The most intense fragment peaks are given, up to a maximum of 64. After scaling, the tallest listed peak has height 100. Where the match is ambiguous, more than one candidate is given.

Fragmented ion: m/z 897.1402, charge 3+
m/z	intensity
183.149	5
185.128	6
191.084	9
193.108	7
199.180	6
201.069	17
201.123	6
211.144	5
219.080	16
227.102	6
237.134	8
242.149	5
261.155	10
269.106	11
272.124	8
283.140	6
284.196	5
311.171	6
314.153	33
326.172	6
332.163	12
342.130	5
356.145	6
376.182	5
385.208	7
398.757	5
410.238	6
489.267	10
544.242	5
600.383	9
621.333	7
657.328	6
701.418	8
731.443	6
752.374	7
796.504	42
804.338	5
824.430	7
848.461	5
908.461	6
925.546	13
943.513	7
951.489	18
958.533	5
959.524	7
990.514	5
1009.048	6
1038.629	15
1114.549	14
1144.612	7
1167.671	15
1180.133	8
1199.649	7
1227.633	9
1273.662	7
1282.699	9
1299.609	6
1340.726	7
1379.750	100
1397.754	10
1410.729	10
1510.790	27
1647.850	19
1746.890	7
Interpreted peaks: 600.383 -> y5, 796.504 -> y7, 398.757 -> y7^2, 925.546 -> y8, 1038.629 -> y9, 1167.671 -> y10, 1282.699 -> y11, 1379.750 -> y12, 1510.790 -> y13, 1647.850 -> y14, 824.430 -> y14^2, 219.080 -> b2, 332.163 -> b3, 201.069 -> b2-H2O, 314.153 -> b3-H2O, 191.084 -> a2, 185.128 -> LA internal, 201.123 -> SL internal, 227.102 -> EP internal, 237.134 -> VH internal, 242.149 -> IQ internal, 269.106 -> HM internal, 272.124 -> GVD internal, 284.196 -> VAI internal, 326.172 -> EPV internal, 342.130 -> PDE internal, 385.208 -> DVGL internal
Matches:
#1 MSLAGVDVGLVHMPDEIEPVAIQLR, probability 0.99
Mods: none; Formula: C118H197N31O36S2; Calculated monoisotopic mass: 2688.3979 Da; Matched intensity: 61%

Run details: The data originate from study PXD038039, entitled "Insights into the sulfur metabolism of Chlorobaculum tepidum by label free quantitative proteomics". The sample was obtained from Chlorobaculum tepidum TLS. Proteins were proteolysed with trypsin. Fragmentation | HCD.